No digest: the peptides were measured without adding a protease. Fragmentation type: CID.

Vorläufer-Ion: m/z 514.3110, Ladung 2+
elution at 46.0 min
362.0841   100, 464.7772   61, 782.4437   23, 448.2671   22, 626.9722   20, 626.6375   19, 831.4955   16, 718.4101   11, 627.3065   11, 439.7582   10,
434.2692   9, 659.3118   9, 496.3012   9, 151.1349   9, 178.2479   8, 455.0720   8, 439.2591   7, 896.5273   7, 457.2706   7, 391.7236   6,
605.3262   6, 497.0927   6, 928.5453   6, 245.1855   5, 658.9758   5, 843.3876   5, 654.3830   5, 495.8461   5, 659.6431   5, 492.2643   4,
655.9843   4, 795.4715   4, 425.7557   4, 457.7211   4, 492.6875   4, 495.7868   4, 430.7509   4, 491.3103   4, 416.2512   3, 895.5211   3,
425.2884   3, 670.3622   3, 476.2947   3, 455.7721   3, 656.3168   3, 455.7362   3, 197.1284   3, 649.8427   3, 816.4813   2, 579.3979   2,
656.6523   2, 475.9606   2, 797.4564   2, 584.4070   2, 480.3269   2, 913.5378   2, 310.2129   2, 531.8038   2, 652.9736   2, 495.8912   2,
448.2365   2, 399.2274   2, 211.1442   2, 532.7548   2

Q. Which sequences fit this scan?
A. VPLLRESTL
Probability correct: 99%
Lower-ranked matches: none

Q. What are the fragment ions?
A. 605.3262 y5+; 718.4101 y6+; 831.4955 y7+; 416.2512 y7++; 928.5453 y8+; 464.7772 y8++; 197.1284 b2+; 310.2129 b3+; 579.3979 b5+; 795.4715 b7+; 896.5273 b8+; 455.7721 y8-H2O++; 439.7582 b8-H2O++; 480.3269 internal-PLLR

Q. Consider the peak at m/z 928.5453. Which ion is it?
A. The peak at m/z 928.5453 belongs to y8+, i.e. the last 8 residues (PLLRESTL), charge 1+.

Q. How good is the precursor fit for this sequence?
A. Referenced to the computed m/z of 514.3109, the error is +0.1 ppm.

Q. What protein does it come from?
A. Putative HERC2-like protein 3 (HERC2P3, Q9BVR0), residues 828 to 836; number of other genes with the same peptide: 1.